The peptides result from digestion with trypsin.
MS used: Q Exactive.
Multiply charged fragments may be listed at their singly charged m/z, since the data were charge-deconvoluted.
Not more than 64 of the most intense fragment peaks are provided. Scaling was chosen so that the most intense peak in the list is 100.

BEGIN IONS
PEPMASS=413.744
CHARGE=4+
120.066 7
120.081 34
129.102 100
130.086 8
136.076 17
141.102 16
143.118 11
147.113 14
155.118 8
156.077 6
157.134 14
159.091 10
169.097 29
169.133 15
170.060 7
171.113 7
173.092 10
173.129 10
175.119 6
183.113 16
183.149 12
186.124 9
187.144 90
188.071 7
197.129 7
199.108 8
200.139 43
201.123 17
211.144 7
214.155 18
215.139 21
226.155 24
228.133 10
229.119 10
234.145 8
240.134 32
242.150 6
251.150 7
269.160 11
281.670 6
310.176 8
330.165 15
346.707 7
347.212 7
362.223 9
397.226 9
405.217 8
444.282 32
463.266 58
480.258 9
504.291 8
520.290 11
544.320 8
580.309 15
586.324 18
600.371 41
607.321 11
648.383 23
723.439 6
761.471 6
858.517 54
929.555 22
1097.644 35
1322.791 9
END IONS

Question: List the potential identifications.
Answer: TIDPKPAAPIGKPPHL
Estimated confidence: 99%

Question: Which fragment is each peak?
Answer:
ion	m/z
y_2	269.160
y_4	463.266
y_6	648.383
y_7	761.471
y_8	858.517
y_9	929.555
y_11	1097.644
y_13	1322.791
b_2	215.139
b_3	330.165
y_2-H2O	251.150
b_2-H2O	197.129
a_2	187.144
int. PAA	240.134

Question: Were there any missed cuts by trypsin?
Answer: No missed cleavages.